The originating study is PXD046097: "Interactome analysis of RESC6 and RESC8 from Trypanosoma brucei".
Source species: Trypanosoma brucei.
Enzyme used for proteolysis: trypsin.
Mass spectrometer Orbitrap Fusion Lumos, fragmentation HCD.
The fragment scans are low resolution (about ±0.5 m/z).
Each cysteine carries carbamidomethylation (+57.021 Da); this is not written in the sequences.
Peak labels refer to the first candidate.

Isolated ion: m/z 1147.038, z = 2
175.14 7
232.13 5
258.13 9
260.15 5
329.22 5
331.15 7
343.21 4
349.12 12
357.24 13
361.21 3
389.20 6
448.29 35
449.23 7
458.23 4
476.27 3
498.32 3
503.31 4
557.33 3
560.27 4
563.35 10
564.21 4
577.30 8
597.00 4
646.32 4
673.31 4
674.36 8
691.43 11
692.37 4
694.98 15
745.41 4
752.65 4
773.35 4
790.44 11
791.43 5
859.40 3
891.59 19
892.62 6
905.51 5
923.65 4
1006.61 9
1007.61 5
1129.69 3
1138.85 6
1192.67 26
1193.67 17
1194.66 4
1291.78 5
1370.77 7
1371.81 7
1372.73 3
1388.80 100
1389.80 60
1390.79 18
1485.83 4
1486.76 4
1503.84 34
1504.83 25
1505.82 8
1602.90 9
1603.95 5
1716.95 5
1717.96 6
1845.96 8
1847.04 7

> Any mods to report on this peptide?
No, none.

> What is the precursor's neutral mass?
(m/z − 1.00728) × 2 = 2292.061 Da.

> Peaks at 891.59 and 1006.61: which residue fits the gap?
The gap amounts to 115.02; the matching residue is aspartate (D) at residue mass 115.03.

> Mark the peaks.
y1 = 175.14, y3 = 361.21, y5 = 563.35, y8 = 891.59, y9 = 1006.61, y11 = 1192.67, y11²⁺ = 597.00, y12 = 1291.78, y12²⁺ = 646.32, y13 = 1388.80, y13²⁺ = 694.98, y14 = 1503.84, y14²⁺ = 752.65, y15 = 1602.90, y16 = 1716.95, y17 = 1845.96, b3 = 349.12, b5 = 577.30, b7 = 790.44, b8 = 905.51, y3-H2O = 343.21, y13-H2O = 1370.77, y13-NH3 = 1371.81, y14-H2O = 1485.83, y14-NH3 = 1486.76, b3-H2O = 331.15, b5-NH3 = 560.27, b6-H2O = 673.31, b6-NH3 = 674.36, b7-NH3 = 773.35, b4 or y4 = 448.29, y6 or b6 = 691.43, y5 13C = 564.21, b7 13C = 791.43, y8 13C = 892.62, y9 13C = 1007.61, y11 13C = 1193.67, y13-NH3 13C = 1372.73, y13 13C = 1389.80, y14 13C = 1504.83, y15 13C = 1603.95, y16 13C = 1717.96, y17 13C = 1847.04

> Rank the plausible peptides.
TSCVENVDPVGEDSLKDSSVR (almost certain, 99%)